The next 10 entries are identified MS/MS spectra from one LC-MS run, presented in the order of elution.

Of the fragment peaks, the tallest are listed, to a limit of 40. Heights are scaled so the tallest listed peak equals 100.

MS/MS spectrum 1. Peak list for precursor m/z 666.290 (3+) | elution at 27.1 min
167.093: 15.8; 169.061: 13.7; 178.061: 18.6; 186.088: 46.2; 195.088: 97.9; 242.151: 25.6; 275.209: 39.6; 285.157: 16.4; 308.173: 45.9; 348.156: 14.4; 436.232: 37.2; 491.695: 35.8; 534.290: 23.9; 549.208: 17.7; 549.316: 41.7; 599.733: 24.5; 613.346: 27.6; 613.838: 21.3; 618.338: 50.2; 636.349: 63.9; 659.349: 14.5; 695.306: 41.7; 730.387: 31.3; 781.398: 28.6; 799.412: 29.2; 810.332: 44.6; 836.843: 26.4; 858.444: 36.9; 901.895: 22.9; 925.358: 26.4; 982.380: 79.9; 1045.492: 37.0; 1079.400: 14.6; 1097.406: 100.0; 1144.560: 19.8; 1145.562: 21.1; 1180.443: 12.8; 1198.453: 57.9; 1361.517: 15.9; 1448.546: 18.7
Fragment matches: y2 275.209, y5 534.290, y6 695.306, y6^2+ 348.156, y7 810.332, y8 925.358, y9 982.380, y9^2+ 491.695, y10 1097.406, y10^2+ 549.208, y11 1198.453, y11^2+ 599.733, y12 1361.517, y13 1448.546, y16^2+ 901.895, b2 195.088, b3 308.173, b4 436.232, b5 549.316, b6 636.349, b7 799.412, y10-18 1079.400, y11-18 1180.443, y15-17^2+ 836.843, b6-18 618.338, b7-18 781.398, a2 167.093, internal-IQ 242.151
What it could be:
1. GHIQLSYTDGDDC[+58.0055]GSDKK	90%

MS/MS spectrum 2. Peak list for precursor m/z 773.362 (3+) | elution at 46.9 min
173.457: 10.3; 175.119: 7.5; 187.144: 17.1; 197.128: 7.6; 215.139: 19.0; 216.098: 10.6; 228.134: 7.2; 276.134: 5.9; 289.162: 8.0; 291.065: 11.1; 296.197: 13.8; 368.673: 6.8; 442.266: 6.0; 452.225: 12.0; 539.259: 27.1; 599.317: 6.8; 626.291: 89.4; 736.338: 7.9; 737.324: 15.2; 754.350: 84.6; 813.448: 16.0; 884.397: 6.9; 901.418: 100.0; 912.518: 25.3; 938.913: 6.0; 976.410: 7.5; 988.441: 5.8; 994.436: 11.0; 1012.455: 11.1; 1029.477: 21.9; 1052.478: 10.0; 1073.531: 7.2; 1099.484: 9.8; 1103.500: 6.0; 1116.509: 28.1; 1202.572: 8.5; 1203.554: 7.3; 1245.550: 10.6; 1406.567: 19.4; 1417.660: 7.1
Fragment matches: y1 175.119, y2 289.162, y3 452.225, y4 539.259, y5 626.291, y6 754.350, y7 901.418, y8 1029.477, y9 1116.509, y10 1245.550, y11 1406.567, y15^2+ 938.913, y17^2+ 1052.478, b2 215.139, b4 442.266, b7 813.448, b8 912.518, b9 1073.531, b10 1202.572, b12 1417.660, y6-18 736.338, y6-17 737.324, y6-18^2+ 368.673, y7-17 884.397, y8-17 1012.455, y9-17 1099.484, y16-17^2+ 994.436, b2-18 197.128, b3-18 296.197, a2 187.144, internal-SQ 216.098, internal-VQ 228.134, internal-QF 276.134, internal-C[+58.0055]E 291.065
What it could be:
1. LTVQKDQVC[+58.0055]ESQFQSSYNR	90%

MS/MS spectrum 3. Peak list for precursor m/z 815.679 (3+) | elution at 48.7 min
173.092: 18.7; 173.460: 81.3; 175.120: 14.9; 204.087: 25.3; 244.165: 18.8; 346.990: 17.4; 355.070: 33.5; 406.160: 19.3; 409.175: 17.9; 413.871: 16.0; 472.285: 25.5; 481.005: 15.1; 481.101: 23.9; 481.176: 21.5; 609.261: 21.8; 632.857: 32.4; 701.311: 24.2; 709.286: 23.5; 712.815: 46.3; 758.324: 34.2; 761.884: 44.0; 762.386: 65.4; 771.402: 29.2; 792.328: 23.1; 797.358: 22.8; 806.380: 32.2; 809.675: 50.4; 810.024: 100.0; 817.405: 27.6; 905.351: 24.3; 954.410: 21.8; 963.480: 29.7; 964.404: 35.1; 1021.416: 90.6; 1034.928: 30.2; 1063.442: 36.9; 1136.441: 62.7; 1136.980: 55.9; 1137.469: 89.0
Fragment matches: y3 409.175, y5 609.261, y8 964.404, y9 1021.416, y10 1136.441, y17^2+ 1034.928, y18^2+ 1063.442, y18^3+ 709.286, y19^2+ 1136.980, y19^3+ 758.324, b2 173.092, b8 905.351, b12^2+ 712.815, b17^2+ 954.410, precursor-18^3+ 809.675, precursor-18^3+ isotope 810.024, y19^2+ isotope 1137.469
What it could be:
1. ATFGC[+58.0055]HETYKLDGPEEAEC[+58.0055]TK	90%

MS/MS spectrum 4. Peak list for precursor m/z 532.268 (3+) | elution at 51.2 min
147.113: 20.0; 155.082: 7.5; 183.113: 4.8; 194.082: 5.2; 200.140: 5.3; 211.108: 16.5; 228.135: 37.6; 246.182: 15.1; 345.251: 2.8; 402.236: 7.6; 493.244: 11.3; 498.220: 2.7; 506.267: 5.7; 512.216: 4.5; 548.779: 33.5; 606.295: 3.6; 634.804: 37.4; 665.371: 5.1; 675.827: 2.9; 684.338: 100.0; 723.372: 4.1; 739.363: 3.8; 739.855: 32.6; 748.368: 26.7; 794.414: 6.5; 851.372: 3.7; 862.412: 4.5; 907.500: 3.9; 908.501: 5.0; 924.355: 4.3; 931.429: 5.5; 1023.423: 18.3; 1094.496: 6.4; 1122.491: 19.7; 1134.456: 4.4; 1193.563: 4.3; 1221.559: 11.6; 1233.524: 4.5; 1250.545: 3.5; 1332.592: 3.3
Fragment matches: y1 147.113, y2 246.182, y3 345.251, y4 506.267, y9^2+ 548.779, y10^2+ 606.295, y11^2+ 634.804, y12^2+ 684.338, y13^2+ 748.368, b2 228.135, b11 1250.545, y10-18 1193.563, y12-17^2+ 675.827, y13-18^2+ 739.363, y13-17^2+ 739.855, b2-17 211.108, b11-17 1233.524, b12-17 1332.592, a2 200.140
What it could be:
1. VQVGDGRDYVC[+58.0055]VVK	90%

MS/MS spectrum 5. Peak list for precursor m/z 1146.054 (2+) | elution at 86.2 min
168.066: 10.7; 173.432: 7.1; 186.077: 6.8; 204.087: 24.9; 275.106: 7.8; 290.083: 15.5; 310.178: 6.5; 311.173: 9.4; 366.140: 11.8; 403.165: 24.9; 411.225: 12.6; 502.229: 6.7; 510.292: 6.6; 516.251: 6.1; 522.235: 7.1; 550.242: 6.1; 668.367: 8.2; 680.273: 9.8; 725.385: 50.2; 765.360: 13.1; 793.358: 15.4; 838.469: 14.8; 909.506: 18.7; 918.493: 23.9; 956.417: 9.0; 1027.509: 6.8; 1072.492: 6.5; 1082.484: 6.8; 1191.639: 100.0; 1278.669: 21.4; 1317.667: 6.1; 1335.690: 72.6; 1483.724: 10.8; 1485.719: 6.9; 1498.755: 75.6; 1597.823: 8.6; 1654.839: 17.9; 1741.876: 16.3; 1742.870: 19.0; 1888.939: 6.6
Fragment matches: y2 310.178, y3 411.225, y4 510.292, y6 668.367, y7 725.385, y8 838.469, y9 909.506, y12 1191.639, y13 1278.669, y14 1335.690, y15 1498.755, y16 1597.823, y17 1654.839, y18 1741.876, y19 1888.939, b2 275.106, b3 403.165, b7 793.358, b8 956.417, a7 765.360, internal-C[+58.0055]Q 290.083, y18 isotope 1742.870
What it could be:
1. LC[+58.0055]QFSGVYGSPGQAIGGTVTYK	90%

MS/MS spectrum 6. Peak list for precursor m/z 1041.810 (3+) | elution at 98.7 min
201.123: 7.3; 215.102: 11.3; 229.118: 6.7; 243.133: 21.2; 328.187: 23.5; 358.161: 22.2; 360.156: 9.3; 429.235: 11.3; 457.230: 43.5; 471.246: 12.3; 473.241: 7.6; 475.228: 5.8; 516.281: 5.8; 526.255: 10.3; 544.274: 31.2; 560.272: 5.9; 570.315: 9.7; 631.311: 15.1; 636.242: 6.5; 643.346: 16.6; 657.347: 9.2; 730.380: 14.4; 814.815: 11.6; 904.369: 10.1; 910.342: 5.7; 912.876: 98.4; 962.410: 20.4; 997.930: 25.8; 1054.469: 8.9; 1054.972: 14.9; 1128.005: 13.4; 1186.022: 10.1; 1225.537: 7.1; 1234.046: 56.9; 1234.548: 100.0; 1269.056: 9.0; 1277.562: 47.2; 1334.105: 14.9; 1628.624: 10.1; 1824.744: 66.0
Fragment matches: y4 475.228, y5 636.242, y7 910.342, y14 1628.624, y14^2+ 814.815, y16 1824.744, y16^2+ 912.876, y17^2+ 962.410, y18^2+ 997.930, y19^2+ 1054.469, y20^2+ 1128.005, y22^2+ 1234.046, y23^2+ 1277.562, y24^2+ 1334.105, b2 215.102, b3 328.187, b4 457.230, b5 570.315, b6 657.347, y16-17^2+ 904.369, y22-17^2+ 1225.537, y23-17^2+ 1269.056, a4 429.235, internal-IS 201.123, internal-DL 229.118, internal-LE 243.133, internal-DLE 358.161, internal-PDF 360.156, internal-DLEI 471.246, internal-PDFL 473.241, internal-PDFLA 544.274, internal-PDFLAV 643.346, y19^2+ isotope 1054.972, y22^2+ isotope 1234.548
What it could be:
1. VDLEISPDFLAVPVGGHENSHC[+58.0055]IC[+58.0055]GNER	90%

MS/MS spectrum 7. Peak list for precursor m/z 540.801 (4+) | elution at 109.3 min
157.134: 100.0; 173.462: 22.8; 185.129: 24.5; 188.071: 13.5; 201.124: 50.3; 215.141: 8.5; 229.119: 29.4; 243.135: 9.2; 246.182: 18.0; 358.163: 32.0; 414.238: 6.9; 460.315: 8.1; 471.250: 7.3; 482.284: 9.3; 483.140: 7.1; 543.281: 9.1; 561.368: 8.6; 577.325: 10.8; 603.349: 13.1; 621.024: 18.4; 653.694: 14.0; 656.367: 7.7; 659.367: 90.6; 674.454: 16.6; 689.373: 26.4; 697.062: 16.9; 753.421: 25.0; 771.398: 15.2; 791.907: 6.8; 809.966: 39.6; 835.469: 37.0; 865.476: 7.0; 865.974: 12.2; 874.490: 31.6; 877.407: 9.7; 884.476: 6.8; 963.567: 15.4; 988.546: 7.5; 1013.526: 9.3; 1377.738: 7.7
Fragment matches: y2 246.182, y4 460.315, y5 561.368, y6 674.454, y7 835.469, y8 963.567, y8^2+ 482.284, y10^2+ 603.349, y12 1377.738, y12^2+ 689.373, y13^2+ 753.421, y14^2+ 809.966, y15^2+ 874.490, y16^3+ 621.024, y17^2+ 988.546, y17^3+ 659.367, y18^3+ 697.062, b2 185.129, y15-18^2+ 865.476, y15-17^2+ 865.974, b14-17^2+ 791.907, a2 157.134, internal-LD-28 201.124, internal-LT 215.141, internal-LD 229.119, internal-LE 243.135, internal-DLE 358.163, internal-LKGD 414.238, internal-LDLE 471.250
What it could be:
1. ALDLELKGDIEKC[+58.0055]LTTIVK	90%

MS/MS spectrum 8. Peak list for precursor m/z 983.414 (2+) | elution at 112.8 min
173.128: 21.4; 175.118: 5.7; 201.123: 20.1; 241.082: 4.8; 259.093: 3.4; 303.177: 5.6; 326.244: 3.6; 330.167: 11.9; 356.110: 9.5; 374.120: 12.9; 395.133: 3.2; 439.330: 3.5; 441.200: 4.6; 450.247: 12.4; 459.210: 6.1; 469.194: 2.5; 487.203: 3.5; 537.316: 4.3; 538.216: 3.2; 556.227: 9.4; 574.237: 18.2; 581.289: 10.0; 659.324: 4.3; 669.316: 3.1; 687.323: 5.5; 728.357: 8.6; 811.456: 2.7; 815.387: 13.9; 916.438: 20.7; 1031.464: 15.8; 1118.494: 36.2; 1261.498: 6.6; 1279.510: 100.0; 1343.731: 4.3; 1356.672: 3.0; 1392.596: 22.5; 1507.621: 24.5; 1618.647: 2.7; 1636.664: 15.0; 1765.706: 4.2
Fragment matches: y1 175.118, y2 303.177, y3 450.247, y4 581.289, y5 728.357, y6 815.387, y7 916.438, y8 1031.464, y9 1118.494, y10 1279.510, y11 1392.596, y12 1507.621, y13 1636.664, y14 1765.706, b2 201.123, b3 330.167, b4 459.210, b5 574.237, b6 687.323, y10-18 1261.498, y13-18 1618.647, b4-18 441.200, b5-18 556.227, b6-18 669.316, a2 173.128, a6 659.324, internal-EE-18 241.082, internal-EE 259.093, internal-EED-18 356.110, internal-EED 374.120, internal-LEED 487.203
What it could be:
1. SLEEDIC[+58.0055]SDTSFMFQR	90%

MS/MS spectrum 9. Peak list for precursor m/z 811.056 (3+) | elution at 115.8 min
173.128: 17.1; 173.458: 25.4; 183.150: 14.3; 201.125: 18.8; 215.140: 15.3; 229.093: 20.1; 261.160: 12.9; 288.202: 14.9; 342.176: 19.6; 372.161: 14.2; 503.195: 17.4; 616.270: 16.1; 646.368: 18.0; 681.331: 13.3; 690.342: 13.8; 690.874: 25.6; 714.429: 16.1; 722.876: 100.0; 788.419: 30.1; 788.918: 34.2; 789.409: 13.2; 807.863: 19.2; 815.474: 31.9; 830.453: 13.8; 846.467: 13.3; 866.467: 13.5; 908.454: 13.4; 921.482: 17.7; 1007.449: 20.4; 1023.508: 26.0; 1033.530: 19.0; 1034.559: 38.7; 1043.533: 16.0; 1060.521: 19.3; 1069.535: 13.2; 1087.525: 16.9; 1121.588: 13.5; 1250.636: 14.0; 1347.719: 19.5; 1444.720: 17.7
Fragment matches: y9 1023.508, y11 1250.636, y12 1347.719, y13 1444.720, y13^2+ 722.876, y16^2+ 908.454, b2 229.093, b3 342.176, b4 503.195, b5 616.270, y4-17^2+ 201.125, y7-18 789.409, y13-64^2+ 690.874, internal-C[+58.0055]LP 372.161
What it could be:
1. NNLC[+58.0055]LPIC[+58.0055]PPNIESM[+15.9949]EILGTK	90%

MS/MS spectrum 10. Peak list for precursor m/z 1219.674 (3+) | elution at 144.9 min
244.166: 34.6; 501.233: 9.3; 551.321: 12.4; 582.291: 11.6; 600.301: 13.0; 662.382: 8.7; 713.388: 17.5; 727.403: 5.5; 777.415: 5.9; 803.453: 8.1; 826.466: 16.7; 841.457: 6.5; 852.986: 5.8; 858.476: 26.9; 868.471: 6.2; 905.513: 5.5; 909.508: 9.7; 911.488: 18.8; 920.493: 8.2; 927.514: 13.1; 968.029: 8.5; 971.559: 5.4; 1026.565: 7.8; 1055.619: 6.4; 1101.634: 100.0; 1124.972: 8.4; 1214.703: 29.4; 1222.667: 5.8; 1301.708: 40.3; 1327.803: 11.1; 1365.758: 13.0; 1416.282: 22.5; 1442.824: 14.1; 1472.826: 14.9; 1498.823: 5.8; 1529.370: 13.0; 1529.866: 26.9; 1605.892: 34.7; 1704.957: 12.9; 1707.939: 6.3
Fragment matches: y2 244.166, y6 662.382, y7 777.415, y8 905.513, y10 1101.634, y10^2+ 551.321, y12 1327.803, y13 1442.824, y14 1605.892, y14^2+ 803.453, y15 1704.957, y15^2+ 852.986, y24^2+ 1301.708, y25^2+ 1365.758, y26^2+ 1416.282, y27^2+ 1472.826, y28^2+ 1529.370, b5 501.233, b6 600.301, b7 713.388, b8 826.466, b9 927.514, b10 1055.619, b16^2+ 841.457, b18^2+ 920.493, b20^2+ 1026.565, b6-18 582.291, b17-17^2+ 868.471, b18-18^2+ 911.488, b19-18^2+ 968.029, y28^2+ isotope 1529.866
What it could be:
1. AVDQSVLLTKPEAELSASLVYDLLPVKDLTGFPK	99%
PTMs: none
Chemical formula: C168H274N38O52
Matched intensity: 84%
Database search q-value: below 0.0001

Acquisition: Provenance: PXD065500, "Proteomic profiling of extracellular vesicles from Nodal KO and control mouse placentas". The sample originates from Mus musculus. The sample: material: placental extracellular vesicles; time: embryonic day 10.5; extract: size exclusion chromatography EVs, gel band. Proteolysis was carried out with trypsin. Data were collected on Orbitrap Fusion.